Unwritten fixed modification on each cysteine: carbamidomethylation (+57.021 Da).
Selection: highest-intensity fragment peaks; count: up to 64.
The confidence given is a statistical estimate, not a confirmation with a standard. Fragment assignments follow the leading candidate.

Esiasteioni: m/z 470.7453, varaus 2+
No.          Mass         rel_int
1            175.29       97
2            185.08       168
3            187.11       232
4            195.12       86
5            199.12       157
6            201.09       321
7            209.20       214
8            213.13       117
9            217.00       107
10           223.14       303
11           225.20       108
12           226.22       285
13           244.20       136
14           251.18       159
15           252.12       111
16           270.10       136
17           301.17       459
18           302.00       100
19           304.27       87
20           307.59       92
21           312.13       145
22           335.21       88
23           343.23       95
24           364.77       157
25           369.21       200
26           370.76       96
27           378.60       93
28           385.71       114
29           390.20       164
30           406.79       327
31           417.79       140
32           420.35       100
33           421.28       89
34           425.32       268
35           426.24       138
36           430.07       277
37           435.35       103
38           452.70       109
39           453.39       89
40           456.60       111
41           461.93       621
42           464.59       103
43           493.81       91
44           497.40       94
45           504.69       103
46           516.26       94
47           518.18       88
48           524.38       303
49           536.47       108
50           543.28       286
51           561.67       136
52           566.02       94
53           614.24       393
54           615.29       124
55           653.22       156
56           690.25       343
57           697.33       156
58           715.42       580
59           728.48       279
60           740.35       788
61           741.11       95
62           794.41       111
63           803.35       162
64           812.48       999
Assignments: 175.29 -> y1, 201.09 -> b2, 270.10 -> b3-H2O, 312.13 -> y2, 425.32 -> y3, 461.93 -> p-H2O^2+, 516.26 -> b5, 524.38 -> y4, 653.22 -> y5, 740.35 -> y6
Candidates:
* AESEVLHR (secure, 99%)
Monoisotopic mass: 939.4774 Da
Precursor mass error: -1.4 ppm
Share of listed intensity explained: 23%
Bonds covered: 6 of 7
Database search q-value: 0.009
Protein match: Polynucleotide 5'-hydroxyl-kinase NOL9 (Nol9, Q3TZX8)
Protein positions: 2-9
Observed mass: 939.476 Da
Order not shown by the fragments: A1-E2

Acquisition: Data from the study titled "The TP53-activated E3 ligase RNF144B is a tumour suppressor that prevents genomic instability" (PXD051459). The sample under study is from Mus musculus. Experimental condition: material: oncogene-expressing (E1A, HRas G12V) mouse embryonic fibroblasts; genotype: Rnf144b knockdown (shRNA); medium: DMEM with 10% FBS. The sample was digested using trypsin. How were the spectra acquired? On Orbitrap Eclipse, using HCD. Expect fragment mass errors of up to 0.5 m/z.